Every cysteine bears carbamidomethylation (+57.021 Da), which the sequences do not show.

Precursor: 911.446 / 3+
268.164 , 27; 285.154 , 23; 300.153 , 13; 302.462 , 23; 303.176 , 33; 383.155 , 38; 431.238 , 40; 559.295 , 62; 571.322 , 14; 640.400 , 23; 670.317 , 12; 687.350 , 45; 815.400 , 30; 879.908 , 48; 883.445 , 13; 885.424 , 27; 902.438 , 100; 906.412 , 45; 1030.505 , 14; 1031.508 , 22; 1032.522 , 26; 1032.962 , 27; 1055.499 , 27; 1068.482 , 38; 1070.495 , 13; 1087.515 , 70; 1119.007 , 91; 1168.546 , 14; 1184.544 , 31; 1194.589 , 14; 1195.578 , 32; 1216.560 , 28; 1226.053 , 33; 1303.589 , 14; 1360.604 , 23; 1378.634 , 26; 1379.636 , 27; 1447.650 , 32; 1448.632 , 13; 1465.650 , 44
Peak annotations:
internal PVA	268.164
internal GGGL	285.154
y2	303.176
y3	431.238
y4	559.295
b6	571.322
y5-NH3	670.317
y5	687.350
y6	815.400
y7-NH3	885.424
y7	902.438
y8	1030.505
y9-NH3	1070.495
y9	1087.515
y10	1216.560
y11	1303.589
y12	1360.604
y13	1447.650
Assignment: GVFPVALETSGGGLSGSEGQSQQQQQR, 99%
Mods: none; Theoretical neutral mass: 2731.3161 Da; Matched intensity: 48%; Cleavages seen: 13 of 26; Protein: Uncharacterized protein (103315511, A0A7M7H7Z3); Taxon: Nasonia vitripennis; Neutral mass: 2731.316 Da

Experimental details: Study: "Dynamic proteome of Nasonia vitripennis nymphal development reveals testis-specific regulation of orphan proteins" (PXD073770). Sample from Nasonia vitripennis. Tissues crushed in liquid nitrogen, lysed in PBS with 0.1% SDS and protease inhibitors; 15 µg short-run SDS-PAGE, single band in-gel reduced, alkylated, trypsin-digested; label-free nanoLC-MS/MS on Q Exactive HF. The protease here was trypsin. The data come from Q Exactive HF.